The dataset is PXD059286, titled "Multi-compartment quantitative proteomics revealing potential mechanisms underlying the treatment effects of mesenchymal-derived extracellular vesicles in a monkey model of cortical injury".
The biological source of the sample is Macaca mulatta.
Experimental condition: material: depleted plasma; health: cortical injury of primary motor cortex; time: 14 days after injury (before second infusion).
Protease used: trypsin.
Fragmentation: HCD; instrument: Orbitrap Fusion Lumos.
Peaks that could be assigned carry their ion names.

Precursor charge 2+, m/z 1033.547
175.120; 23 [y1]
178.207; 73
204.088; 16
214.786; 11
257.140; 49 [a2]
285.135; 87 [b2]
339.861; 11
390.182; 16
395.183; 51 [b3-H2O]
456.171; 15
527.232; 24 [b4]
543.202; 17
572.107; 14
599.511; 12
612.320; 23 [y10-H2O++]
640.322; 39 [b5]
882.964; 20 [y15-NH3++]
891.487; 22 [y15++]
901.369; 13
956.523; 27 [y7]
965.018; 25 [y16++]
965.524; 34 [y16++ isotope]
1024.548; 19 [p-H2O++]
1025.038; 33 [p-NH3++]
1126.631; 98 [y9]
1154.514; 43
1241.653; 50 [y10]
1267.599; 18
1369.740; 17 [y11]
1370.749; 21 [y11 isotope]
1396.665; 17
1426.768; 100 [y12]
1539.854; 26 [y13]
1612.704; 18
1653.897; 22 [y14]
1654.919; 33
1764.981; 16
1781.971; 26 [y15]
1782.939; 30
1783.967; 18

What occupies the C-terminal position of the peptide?
R (arginine).

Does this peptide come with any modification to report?
Negative.

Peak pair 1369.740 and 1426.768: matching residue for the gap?
Difference 57.028, in line with glycine (G) (residue mass 57.021).

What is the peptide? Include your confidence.
HFQNLGKDGLTYQYLIR, 0.99

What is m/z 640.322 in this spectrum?
m/z 640.322 corresponds to b5, i.e. the first 5 residues (HFQNL), charge 1+.